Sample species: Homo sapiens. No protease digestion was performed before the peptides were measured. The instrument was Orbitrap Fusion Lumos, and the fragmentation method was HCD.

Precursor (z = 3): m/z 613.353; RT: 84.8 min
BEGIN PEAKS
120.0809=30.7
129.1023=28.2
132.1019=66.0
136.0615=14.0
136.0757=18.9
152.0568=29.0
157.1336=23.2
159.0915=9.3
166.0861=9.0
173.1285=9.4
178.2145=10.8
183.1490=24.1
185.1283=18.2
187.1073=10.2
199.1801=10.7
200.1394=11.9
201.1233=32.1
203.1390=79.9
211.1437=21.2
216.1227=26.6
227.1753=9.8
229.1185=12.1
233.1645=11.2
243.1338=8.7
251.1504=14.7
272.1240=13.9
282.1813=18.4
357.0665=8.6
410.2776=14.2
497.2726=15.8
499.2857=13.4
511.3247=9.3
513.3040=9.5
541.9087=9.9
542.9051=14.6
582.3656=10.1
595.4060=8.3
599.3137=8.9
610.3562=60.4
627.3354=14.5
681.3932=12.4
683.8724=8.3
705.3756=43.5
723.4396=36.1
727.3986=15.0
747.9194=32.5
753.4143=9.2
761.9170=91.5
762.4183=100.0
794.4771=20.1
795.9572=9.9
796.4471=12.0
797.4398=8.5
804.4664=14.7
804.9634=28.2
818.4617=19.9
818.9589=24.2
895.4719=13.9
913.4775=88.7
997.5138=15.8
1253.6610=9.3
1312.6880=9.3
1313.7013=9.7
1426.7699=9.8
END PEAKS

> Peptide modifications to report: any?
No, none.

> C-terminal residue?
Leucine or isoleucine, i.e. L/I.

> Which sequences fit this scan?
PLAKTDTWPKDVGILAL
Confidence: 99%

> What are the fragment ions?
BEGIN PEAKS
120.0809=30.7 ?
129.1023=28.2 ?
132.1019=66.0 y1+
136.0615=14.0 ?
136.0757=18.9 ?
152.0568=29.0 ?
157.1336=23.2 ?
159.0915=9.3 imm(W)
166.0861=9.0 ?
173.1285=9.4 ?
178.2145=10.8 ?
183.1490=24.1 a2+
185.1283=18.2 y2-H2O+
187.1073=10.2 ?
199.1801=10.7 ?
200.1394=11.9 ?
201.1233=32.1 ?
203.1390=79.9 y2+
211.1437=21.2 b2+
216.1227=26.6 ?
227.1753=9.8 ?
229.1185=12.1 ?
233.1645=11.2 ?
243.1338=8.7 ?
251.1504=14.7 ?
272.1240=13.9 internal-DVG
282.1813=18.4 b3+
357.0665=8.6 ?
410.2776=14.2 b4+
497.2726=15.8 internal-PKDVG
499.2857=13.4 ?
511.3247=9.3 b5+
513.3040=9.5 ?
541.9087=9.9 ?
542.9051=14.6 ?
582.3656=10.1 ?
595.4060=8.3 ?
599.3137=8.9 ?
610.3562=60.4 internal-PKDVGI
627.3354=14.5 b11++
681.3932=12.4 ?
683.8724=8.3 ?
705.3756=43.5 b13++
723.4396=36.1 ?
727.3986=15.0 b7+
747.9194=32.5 ?
753.4143=9.2 ?
761.9170=91.5 b14++
762.4183=100.0 b14++ M+1
794.4771=20.1 ?
795.9572=9.9 ?
796.4471=12.0 ?
797.4398=8.5 ?
804.4664=14.7 ?
804.9634=28.2 ?
818.4617=19.9 b15++
818.9589=24.2 b15++ M+1
895.4719=13.9 b8-H2O+
913.4775=88.7 b8+
997.5138=15.8 ?
1253.6610=9.3 b11+
1312.6880=9.3 ?
1313.7013=9.7 ?
1426.7699=9.8 ?
END PEAKS